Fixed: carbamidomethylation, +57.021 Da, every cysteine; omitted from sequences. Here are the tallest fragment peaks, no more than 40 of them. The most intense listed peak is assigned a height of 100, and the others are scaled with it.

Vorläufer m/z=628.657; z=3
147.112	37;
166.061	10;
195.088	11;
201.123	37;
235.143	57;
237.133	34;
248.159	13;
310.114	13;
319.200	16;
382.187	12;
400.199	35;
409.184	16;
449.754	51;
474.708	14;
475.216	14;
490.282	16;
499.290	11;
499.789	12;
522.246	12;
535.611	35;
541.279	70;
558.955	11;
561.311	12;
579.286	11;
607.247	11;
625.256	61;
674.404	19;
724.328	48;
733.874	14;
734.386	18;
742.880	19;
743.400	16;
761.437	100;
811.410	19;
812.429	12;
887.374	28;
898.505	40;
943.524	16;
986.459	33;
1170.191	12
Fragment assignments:
y1	147.112
y2	248.159
y3	319.200
y6	674.404
y7	761.437
y8	898.505
y8(2+)	449.754
y9(2+)	499.290
y14(2+)	742.880
y15(2+)	811.410
y15(3+)	541.279
b3	400.199
b8	887.374
b9	986.459
y9-H2O(2+)	490.282
y14-H2O(2+)	733.874
b3-H2O	382.187
a2	235.143
int. HG	195.088
int. VT	201.123
int. VH	237.133
int. HGD	310.114
int. VHGD	409.184
y9(2+) M+1	499.789
Peptide call: YVHGDVTDVHSLLEATK, 99%
Modifications: none
Monoisotopic mass: 1882.9425 Da
Explained intensity: 70%
Cleavages seen: 9 of 16
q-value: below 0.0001
Measured neutral mass: 1882.949 Da

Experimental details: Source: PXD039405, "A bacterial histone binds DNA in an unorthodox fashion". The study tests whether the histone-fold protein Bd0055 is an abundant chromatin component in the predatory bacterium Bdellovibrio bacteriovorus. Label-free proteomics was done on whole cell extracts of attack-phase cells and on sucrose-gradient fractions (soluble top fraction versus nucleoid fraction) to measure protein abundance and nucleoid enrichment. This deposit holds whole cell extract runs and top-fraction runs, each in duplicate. Conditions of this sample: organism: Bdellovibrio bacteriovorus; material: cells; extract: whole cell extract; method: Q Exactive, HCD, 120 min gradient. Proteins were proteolysed with trypsin. Fragmentation used: HCD.